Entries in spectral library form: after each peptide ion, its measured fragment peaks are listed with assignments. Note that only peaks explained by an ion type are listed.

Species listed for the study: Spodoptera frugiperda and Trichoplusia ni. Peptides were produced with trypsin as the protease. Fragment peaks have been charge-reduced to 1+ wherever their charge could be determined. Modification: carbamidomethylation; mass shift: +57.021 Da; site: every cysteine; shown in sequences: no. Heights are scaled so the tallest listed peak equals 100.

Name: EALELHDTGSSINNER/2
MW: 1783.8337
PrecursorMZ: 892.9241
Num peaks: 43
173.092 2 a(2)
175.119 6 y(1)
183.077 1 b(2)-H2O
201.088 12 b(2)
223.156 1 int. LH-CO
225.123 1 int. LE-H2O
243.133 9 int. LE
251.150 2 int. LH
253.092 7 int. HD
296.161 9 b(3)-H2O
304.162 2 y(2)
314.171 9 b(3)
356.220 1 int. LEL
366.177 2 int. LHD
415.219 2 a(4)
418.205 1 y(3)
425.205 5 b(4)-H2O
443.214 12 b(4)
528.301 2 a(5)
532.249 4 y(4)
556.299 2 b(5)
645.333 1 y(5)
662.814 1 y(12)-H2O^2
693.363 4 b(6)
727.338 2 y(13)-H2O^2
732.361 4 y(6)
790.380 2 b(7)-H2O
808.382 5 b(7)
819.395 6 y(7)
876.419 23 y(8)
959.455 2 y(9)-H2O
966.448 1 b(9)
977.467 49 y(9)
1053.499 1 b(10)
1074.494 4 y(10)-H2O
1075.470 4 y(10)-NH3
1092.491 70 y(10)
1211.547 3 y(11)-H2O
1229.551 100 y(11)
1342.639 32 y(12)
1453.655 1 y(13)-H2O
1471.664 7 y(13)
1584.763 5 y(14)
ID confidence: high, 99%

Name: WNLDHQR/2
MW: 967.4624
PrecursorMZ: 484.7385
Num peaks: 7
159.092 100 imm. W
175.118 13 y(1)
284.103 18 b(2)-NH3
301.130 16 b(2)
440.238 48 y(3)
668.349 59 y(5)
782.388 47 y(6)
ID confidence: fairly high, 90%

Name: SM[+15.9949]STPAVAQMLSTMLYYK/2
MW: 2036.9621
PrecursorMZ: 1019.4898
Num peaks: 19
129.102 21 y(1)-H2O
147.113 26 y(1)
171.076 23 b(2)-CH4SO
235.075 100 b(2)
268.165 35 int. PAV
304.097 46 b(3)-H2O
310.177 34 y(2)
322.108 19 b(3)
339.204 20 int. PAVA
405.145 88 b(4)-H2O
467.263 28 int. PAVAQ
473.241 51 y(3)
586.325 37 y(4)
598.301 19 int. PAVAQM
717.363 17 y(5)
818.409 33 y(6)
905.450 37 y(7)
1149.574 18 y(9)
1277.631 67 y(10)
ID confidence: high, 99%